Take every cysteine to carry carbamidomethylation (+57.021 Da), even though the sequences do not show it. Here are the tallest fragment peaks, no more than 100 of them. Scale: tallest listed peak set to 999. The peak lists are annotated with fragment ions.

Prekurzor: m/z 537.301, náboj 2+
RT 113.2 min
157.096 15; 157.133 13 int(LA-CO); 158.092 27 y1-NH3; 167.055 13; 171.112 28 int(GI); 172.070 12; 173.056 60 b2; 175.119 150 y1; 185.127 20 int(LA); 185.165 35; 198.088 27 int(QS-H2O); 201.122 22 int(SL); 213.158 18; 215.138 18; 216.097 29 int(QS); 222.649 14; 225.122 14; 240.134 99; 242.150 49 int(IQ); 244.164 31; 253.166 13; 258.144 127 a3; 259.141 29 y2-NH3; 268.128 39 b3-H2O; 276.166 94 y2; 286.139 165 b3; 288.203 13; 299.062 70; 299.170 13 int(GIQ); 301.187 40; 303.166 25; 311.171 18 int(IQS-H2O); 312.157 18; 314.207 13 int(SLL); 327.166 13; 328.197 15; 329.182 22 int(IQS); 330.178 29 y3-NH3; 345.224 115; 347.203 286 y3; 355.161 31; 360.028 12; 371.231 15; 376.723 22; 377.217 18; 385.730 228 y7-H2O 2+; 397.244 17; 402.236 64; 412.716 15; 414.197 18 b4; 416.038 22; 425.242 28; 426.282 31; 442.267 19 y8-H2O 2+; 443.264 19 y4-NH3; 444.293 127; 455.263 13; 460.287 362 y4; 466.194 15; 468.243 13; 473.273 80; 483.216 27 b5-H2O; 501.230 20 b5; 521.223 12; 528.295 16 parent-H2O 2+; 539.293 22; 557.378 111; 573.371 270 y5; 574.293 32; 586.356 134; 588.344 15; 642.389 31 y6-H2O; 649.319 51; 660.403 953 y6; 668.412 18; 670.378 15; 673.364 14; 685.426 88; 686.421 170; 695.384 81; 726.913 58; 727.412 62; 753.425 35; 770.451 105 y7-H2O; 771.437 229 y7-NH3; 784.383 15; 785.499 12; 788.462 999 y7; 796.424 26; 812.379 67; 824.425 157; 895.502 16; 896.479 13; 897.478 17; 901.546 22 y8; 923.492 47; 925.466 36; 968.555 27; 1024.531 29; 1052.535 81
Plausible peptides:
1. DGIQSLLATR (secure, 99%)
Modifications: none
Molecular formula: C45H80N14O16
Calculated mass: 1072.5877 Da
Explained intensity: 64%
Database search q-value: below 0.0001
From protein: Oxaloacetate decarboxylase alpha chain (oadA, O67544)
Protein's organism: Aquifex aeolicus
Precursor neutral mass: 1072.587 Da
Stretches of unproven order: D1-G2
Another precursor seems to contribute: KIEYDYLVIATGPK, charge 3, m/z 537.30; its peaks: y2 244.164, y3 301.187, b3 371.231, y4 402.236, y5 473.273, y6 586.356, b5 649.319, y7 685.426, b6 812.379, b7 925.466, b8 1024.531

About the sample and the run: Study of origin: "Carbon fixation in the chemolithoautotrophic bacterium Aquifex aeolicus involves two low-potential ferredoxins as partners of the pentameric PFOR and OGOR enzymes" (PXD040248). The sample derives from Aquifex aeolicus. Conditions of this sample: strain: VF5; material: cells; medium: SME mineral medium with thiosulfate under H2/CO2; time: late exponential phase; extract: total protein extract (5% SDS), S-Trap digestion. Proteins were subjected to digestion with trypsin. MS2 spectra: HCD, acquired on Q Exactive.